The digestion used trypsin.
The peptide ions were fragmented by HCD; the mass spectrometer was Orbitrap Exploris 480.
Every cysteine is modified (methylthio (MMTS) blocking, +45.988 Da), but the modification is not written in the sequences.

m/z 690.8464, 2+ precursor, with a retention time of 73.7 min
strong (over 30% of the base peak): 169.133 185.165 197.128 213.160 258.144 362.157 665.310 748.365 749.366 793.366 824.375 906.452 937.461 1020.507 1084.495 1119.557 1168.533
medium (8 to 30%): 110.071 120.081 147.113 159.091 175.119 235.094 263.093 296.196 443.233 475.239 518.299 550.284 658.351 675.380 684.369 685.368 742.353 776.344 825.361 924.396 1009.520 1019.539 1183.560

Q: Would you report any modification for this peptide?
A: No reportable modification.

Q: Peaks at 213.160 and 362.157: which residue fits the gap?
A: They sit 148.997 apart, and that matches cysteine (C) with methylthio (MMTS) blocking (residue mass 148.997).

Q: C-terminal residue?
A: Lysine, i.e. K.

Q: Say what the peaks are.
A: y1 = 147.113 | y5 = 550.284 | y6 = 665.310 | y7 = 793.366 | y8 = 906.452 | y9 = 1019.539 | y10 = 1168.533 | b2 = 213.160 | b3 = 362.157 | b4 = 475.239 | y7-NH3 = 776.344 | a2 = 185.165

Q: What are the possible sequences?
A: VLCIIQDTTNSK - 99%

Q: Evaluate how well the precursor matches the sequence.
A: Taking 690.8467 as the calculated m/z, the error equals -0.5 ppm.

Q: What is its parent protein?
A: Ubiquitin carboxyl-terminal hydrolase 47 (Usp47, A0A8I6A571), residues 43 to 54; number of other genes with the same peptide: 1.

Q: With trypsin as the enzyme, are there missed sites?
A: No site was missed.